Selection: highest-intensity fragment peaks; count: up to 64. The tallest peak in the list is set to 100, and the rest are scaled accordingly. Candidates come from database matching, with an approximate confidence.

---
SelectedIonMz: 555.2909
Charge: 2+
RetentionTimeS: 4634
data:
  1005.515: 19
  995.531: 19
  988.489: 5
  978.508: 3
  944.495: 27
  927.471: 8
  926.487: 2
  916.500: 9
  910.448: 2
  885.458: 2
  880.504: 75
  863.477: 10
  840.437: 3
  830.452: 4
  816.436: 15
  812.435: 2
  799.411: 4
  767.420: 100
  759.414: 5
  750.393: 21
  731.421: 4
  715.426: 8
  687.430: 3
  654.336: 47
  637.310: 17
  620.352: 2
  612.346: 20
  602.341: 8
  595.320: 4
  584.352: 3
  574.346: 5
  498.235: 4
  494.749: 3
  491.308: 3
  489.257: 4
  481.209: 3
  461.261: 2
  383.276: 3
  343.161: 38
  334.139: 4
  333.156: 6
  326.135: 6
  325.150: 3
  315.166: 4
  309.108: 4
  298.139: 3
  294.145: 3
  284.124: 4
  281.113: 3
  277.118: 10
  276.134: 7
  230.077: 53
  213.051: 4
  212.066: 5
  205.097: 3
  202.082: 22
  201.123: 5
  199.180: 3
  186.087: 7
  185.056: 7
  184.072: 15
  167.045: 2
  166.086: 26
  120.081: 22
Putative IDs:
1. NDLLRFGQF: almost certain, 99%
Modifications: none
Molecular formula: C51H76N14O14
Calculated monoisotopic mass: 1108.5665 Da
Explained intensity: 84%
Cleavages seen: 8 of 8
From protein: WD repeat and FYVE domain-containing protein 3 (WDFY3, Q8IZQ1)
Residues: 1581-1589
Species: Homo sapiens
Observed mass: 1108.567 Da
Ions assigned:
mz,ion
767.42,y6
880.50,y7
230.08,b2
654.34,y5
343.16,b3
944.50,b8
166.09,y1
202.08,a2
120.08,imm F
750.39,y6-NH3
612.35,b5
995.53,y8
637.31,y5-NH3
816.44,b7
277.12,y2-NH3
863.48,y7-NH3
916.50,a8
927.47,b8-NH3
276.13,y2-H2O
186.09,int. GQ
333.16,y3-H2O
326.14,b3-NH3
759.41,b6
212.07,b2-H2O
334.14,y3-NH3
799.41,b7-NH3
731.42,a6
315.17,a3
595.32,b5-NH3
213.05,b2-NH3
489.26,int. RFGQ
498.24,y4
294.15,y2
481.21,y4-NH3
325.15,b3-H2O
978.51,y8-NH3
383.28,int. LLR
205.10,int. FG
584.35,a5
926.49,b8-H2O

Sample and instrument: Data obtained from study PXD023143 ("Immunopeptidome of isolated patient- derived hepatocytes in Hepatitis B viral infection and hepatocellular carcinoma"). Sample origin: Homo sapiens. Conditions of this sample: extract: HLA-I bound peptides (immunoprecipitation). The experiment did not involve protease digestion of the sample. Acquired on Orbitrap Fusion Lumos with HCD.